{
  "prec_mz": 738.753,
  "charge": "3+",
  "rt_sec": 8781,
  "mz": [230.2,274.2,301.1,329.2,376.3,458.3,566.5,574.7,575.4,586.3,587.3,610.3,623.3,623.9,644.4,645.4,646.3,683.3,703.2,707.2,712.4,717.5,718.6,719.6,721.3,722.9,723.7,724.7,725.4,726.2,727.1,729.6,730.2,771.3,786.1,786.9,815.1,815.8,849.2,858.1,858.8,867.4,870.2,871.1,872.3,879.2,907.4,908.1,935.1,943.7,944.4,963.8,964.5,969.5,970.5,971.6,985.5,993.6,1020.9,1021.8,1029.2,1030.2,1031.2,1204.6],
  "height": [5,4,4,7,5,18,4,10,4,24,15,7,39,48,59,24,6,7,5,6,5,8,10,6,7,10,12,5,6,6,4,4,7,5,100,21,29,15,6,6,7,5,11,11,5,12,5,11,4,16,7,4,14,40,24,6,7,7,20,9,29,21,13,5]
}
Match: (tmt)-VEQPPPPRDPLDGSVLLR, probability 99%
Theoretical neutral mass: 2213.2371 Da | Bond coverage: 11 of 17 | Protein match: Nectin-4 (Nectin4, Q8R007) | Position in protein: 97-114 | Stretches of unproven order: P5-D9, P10-D12
Peak labels: b1 329.2 | b2 458.3 | b3 586.3 | y5 587.3 | b9^2 623.3 | y6 644.4 | y6 iso1 645.4 | b4 683.3 | b12^2 786.1 | y15^2 815.1 | b14^2 858.1 | y16-H2O^2 870.2 | y16^2 879.2 | b15^2 907.4 | y17^2 943.7 | b16^2 964.5 | y9 969.5 | y9 iso1 970.5 | b17^2 1020.9

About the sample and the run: Source organism: Mus musculus. Proteins were cut into peptides with trypsin. The spectra come from Orbitrap Fusion Lumos, and fragmentation was by CID. Fragment masses are of low resolution, good to about 0.5 m/z.